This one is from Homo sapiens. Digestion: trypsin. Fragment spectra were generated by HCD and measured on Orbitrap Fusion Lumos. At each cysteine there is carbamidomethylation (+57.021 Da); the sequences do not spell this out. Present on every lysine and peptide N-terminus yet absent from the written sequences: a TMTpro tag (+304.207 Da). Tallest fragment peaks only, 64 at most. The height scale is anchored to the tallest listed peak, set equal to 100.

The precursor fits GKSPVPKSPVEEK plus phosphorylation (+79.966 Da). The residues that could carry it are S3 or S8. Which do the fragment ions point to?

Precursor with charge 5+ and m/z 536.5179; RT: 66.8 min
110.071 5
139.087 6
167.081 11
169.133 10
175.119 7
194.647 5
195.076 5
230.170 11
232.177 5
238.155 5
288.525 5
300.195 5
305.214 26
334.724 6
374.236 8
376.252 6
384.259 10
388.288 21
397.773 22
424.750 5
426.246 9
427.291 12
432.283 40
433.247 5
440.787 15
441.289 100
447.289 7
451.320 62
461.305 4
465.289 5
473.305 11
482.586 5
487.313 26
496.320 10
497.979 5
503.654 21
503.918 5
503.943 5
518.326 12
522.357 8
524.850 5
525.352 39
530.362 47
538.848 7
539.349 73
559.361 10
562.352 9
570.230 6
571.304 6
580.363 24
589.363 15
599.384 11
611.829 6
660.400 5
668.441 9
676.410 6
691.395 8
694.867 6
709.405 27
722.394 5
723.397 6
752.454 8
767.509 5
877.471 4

Site: S8. Peptide: GKSPVPKS(+79.97)PVEEK. Localization to S8 is in line with b3^2+ at 441.289 and b5^2+ at 539.349; localization to S3 is not.

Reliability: secure, 98%
Explained peaks: b3^2+ at 441.289, b5^2+ at 539.349, y1 at 451.320, internal PK at 530.362, b3-18^2+ at 432.283, y3 at 709.405, intact tag at 305.214, y2 at 580.363, b2^2+ at 397.773, y2-18 at 562.352, y3-18 at 691.395, y8-98^2+ at 752.454